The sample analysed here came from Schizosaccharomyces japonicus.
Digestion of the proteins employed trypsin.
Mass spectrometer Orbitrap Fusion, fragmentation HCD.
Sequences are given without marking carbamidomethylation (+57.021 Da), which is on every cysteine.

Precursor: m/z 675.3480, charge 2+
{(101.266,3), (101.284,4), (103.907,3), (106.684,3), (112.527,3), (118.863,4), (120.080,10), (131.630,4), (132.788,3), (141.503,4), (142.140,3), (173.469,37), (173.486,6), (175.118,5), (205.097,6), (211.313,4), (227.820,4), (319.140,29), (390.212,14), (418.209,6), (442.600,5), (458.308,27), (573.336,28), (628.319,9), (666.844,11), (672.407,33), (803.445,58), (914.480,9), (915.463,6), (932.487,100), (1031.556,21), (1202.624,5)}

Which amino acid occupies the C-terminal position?
Arginine (R).

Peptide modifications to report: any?
Nope.

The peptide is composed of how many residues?
A total of 12 residues.

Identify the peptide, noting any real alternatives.
FGNVEMVDGLLR, 0.99

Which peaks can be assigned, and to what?
- 120.08: Imm-F
- 175.12: y1
- 205.10: b2
- 319.14: b3
- 390.21: a4
- 418.21: b4
- 458.31: y4
- 573.34: y5
- 672.41: y6
- 803.45: y7
- 914.48: y8-H2O
- 915.46: y8-NH3
- 932.49: y8
- 1031.56: y9
- 1202.62: y11

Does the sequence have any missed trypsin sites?
No, none.

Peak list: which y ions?
y1, y4, y5, y6, y7, y8, y9 and y11.